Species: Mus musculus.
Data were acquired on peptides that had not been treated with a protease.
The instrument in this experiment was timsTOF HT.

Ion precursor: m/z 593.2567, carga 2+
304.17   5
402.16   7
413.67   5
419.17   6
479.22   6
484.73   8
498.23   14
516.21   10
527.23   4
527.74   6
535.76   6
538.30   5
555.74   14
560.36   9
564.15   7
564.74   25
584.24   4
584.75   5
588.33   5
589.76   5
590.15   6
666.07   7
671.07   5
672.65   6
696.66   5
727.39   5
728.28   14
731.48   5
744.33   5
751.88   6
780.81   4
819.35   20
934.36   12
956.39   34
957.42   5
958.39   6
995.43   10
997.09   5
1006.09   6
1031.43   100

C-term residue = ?
The residue is glycine (G).

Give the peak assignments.
419.17 = y4+, 819.35 = y7+, 934.36 = y8+, 1031.43 = y9+, 516.21 = y9++, 564.74 = y10++, 995.43 = b9+, 498.23 = b9++, 555.74 = b10++, 584.24 = precursor-H2O++, 584.75 = precursor-NH3++, 728.28 = int PDERDD

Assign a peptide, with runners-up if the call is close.
GPPDERDDLDG [near certain]

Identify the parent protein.
Putative ribosome-binding factor A, mitochondrial (Rbfa, Q6P3B9), residues 205 to 215.

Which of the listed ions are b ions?
b9 and b10.

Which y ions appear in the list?
y4, y7, y8, y9 and y10.